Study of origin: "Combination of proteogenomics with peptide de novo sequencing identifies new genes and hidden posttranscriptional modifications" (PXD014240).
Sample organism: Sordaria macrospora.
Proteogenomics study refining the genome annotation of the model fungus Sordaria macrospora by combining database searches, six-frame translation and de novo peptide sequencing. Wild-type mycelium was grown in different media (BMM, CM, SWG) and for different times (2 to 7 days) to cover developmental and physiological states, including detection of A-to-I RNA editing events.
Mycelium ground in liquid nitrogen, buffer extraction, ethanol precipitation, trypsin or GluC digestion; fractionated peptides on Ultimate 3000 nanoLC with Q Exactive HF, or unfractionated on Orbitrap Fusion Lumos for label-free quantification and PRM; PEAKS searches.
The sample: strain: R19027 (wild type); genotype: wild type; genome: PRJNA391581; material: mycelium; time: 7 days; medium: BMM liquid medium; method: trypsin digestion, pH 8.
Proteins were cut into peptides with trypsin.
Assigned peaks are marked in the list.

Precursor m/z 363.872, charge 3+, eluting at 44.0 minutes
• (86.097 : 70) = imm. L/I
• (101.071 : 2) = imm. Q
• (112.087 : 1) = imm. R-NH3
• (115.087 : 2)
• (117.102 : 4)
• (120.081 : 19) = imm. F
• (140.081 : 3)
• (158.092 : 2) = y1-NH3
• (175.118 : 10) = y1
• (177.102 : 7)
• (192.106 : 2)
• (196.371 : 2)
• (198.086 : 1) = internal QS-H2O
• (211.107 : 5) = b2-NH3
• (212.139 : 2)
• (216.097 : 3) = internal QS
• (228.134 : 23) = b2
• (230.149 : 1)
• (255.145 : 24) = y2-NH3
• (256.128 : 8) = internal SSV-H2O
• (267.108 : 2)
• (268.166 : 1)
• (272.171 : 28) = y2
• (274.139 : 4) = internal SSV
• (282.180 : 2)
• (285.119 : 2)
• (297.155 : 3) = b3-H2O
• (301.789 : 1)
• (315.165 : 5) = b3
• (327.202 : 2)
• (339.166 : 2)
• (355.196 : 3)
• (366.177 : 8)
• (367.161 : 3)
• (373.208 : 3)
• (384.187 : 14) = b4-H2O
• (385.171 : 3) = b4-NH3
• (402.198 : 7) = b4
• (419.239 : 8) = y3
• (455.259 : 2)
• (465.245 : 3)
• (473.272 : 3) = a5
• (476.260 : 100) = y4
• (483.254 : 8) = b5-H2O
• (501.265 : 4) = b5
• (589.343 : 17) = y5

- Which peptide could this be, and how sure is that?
  VQSSVLGFPR, confident

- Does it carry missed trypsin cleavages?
  No missed sites.